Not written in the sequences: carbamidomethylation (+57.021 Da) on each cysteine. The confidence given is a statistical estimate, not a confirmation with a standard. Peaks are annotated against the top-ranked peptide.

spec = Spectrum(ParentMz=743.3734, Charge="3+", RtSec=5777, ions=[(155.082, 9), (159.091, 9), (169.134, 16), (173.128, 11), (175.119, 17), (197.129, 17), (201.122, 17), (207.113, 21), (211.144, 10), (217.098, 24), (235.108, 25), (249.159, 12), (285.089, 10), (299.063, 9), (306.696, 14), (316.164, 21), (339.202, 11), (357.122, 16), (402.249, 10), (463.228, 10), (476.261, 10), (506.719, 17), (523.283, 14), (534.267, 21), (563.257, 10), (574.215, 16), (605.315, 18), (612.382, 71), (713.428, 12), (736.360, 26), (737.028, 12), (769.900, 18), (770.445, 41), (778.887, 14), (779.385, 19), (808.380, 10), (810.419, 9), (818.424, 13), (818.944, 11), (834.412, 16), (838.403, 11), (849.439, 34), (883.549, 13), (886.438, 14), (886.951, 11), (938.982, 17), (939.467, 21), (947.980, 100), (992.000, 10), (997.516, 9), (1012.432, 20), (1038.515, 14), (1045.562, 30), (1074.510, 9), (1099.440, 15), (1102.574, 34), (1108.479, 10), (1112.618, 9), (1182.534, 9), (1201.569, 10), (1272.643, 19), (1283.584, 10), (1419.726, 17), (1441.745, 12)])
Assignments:
175.119 y1
402.249 y3
612.382 y5
306.696 y5²⁺
713.428 y6
770.445 y7
883.549 y8
1112.618 y11
1272.643 y12
1419.726 y13
778.887 y14²⁺
947.980 y17²⁺
997.516 y18²⁺
235.108 b2
834.412 y15-NH3²⁺
938.982 y17-H2O²⁺
217.098 b2-H2O
316.164 b3-H2O
939.467 b8-NH3
207.113 a2
169.134 int. VP-CO
197.129 int. VP
211.144 int. PL
339.202 int. PLQ
476.261 int. PLQH
779.385 y14²⁺ M+1
Best match: FSVPLQHFCGGDLGTPIQVR 90%
Calculated monoisotopic mass: 2227.1208 Da
Mass error: -10.1 ppm
Explained intensity: 51%
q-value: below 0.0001
Protein match: Copine-1 (LOC100756430, A0A9J7H1G1)
Organism: Cricetulus griseus
Measured neutral mass: 2227.098 Da
Order not shown by the fragments: F1-S2, P4-Q6, G10-D12, P16-I17, Q18-V19
Probably co-isolated: QMNMSPPPGNAGPVIMSLEEK, 3+, precursor 743.02. Ions: y5 605.315, y6 736.360, y7 849.439, y9 1045.562, y14 1441.745

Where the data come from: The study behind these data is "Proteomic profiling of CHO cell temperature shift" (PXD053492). The sample comes from Cricetulus griseus. Conditions of this sample: strain: CHO-K1 (monoclonal antibody producing); material: cells; medium: SFM-II; treatment: temperature shift to 31 °C. enzyme=trypsin. Recorded with HCD fragmentation (instrument: Orbitrap Eclipse).